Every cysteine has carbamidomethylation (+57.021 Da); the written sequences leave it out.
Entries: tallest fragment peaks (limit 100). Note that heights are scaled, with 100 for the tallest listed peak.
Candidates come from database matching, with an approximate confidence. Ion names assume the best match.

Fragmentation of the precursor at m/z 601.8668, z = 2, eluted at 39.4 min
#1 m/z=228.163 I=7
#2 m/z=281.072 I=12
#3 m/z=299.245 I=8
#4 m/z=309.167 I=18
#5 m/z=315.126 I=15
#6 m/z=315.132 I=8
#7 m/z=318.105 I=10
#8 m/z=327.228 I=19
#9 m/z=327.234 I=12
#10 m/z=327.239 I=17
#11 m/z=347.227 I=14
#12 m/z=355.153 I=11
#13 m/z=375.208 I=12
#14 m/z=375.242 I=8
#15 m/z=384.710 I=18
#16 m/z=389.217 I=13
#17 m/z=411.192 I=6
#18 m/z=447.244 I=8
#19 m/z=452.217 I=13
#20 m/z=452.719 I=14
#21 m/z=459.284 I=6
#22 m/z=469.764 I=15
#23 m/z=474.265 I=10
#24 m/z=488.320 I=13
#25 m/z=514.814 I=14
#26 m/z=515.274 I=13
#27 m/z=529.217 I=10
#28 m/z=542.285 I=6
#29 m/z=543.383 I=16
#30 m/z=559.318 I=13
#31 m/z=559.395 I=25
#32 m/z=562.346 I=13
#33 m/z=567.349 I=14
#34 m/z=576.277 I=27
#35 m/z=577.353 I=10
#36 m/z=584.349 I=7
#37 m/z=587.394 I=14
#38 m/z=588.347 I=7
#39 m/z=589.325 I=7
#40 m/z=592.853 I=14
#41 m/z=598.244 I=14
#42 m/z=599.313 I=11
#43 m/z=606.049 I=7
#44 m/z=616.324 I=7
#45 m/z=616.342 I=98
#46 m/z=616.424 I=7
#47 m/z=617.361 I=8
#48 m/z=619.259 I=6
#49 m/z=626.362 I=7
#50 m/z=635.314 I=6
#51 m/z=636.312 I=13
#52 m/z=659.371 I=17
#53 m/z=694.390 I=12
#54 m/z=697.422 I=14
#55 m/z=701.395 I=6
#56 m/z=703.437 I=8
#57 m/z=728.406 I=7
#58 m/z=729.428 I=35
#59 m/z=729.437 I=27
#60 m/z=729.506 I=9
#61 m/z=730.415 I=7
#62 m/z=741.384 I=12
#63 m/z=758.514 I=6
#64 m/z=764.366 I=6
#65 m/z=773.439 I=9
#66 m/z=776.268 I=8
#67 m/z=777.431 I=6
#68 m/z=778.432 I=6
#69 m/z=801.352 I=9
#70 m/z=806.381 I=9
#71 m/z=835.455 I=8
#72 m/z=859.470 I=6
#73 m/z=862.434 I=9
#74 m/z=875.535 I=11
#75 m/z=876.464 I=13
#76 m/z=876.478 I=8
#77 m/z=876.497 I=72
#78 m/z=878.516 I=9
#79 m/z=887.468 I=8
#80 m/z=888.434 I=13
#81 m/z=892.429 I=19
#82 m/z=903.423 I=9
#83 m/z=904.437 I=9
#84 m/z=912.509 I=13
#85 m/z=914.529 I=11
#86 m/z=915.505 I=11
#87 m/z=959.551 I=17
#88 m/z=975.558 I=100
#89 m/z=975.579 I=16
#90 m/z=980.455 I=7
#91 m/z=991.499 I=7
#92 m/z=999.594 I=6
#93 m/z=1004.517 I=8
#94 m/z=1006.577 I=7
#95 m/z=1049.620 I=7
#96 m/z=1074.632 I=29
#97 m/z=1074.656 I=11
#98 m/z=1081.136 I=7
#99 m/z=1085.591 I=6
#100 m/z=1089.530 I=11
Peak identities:
389.22	y4
559.32	y6
616.34	y7
729.43	y8
876.50	y9
975.56	y10
1074.63	y11
327.24	b3
587.39	b5
999.59	b10
542.29	y6-NH3
599.31	y7-NH3
859.47	y9-NH3
299.25	a3
559.40	a5
592.85	parent-H2O++
Assignment: KVVFLGLGNAGK (prob. 99%)
Intensity explained: 34% | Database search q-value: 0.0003 | From protein: Uncharacterized protein (NEF87_003044, A0ABY6HW21) | Taxon: Candidatus Lokiarchaeum | Observed mass: 1201.719 Da | Order taken from the database: L7-G8, N9-A10, G11-K12

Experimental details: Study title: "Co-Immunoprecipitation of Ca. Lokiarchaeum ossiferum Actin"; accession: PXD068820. The sample was obtained from Candidatus Lokiarchaeum ossiferum. The digestion used trypsin. The instrument used was timsTOF HT.